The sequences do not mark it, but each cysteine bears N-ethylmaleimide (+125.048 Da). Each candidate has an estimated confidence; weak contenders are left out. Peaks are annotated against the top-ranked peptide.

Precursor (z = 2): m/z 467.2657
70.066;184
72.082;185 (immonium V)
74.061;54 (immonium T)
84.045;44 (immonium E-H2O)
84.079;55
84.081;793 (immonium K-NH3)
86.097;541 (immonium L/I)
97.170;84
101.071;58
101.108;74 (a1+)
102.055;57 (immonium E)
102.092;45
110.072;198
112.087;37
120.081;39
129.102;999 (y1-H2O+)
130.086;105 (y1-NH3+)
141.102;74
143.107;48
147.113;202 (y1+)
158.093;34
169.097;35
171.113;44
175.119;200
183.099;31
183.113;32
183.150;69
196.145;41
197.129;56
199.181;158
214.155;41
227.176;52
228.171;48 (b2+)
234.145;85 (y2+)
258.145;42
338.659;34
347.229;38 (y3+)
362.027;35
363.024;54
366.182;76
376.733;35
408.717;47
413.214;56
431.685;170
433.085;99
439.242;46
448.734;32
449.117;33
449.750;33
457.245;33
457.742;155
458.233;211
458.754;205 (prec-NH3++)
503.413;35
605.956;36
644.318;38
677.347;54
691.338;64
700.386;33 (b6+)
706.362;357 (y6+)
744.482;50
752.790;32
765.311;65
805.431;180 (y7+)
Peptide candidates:
- KVTEELSK, probability 98%
Mods: none
Chemical formula: C40H72N10O15
Error: -1.1 ppm
Cleavages seen: 5 of 7
Neutral mass: 932.517 Da
Stretches of unproven order: T3-E5

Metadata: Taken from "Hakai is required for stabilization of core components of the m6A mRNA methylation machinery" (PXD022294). Sampled organism(s): Drosophila melanogaster. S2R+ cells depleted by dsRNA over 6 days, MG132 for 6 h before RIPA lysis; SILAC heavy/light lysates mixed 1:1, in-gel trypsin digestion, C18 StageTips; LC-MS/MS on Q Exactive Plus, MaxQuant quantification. The sample: strain: S2R+; material: cells; genotype: control knockdown (lacZ dsRNA). Peptides were produced with trypsin as the protease. MS instrument: Q Exactive Plus | fragmentation: HCD.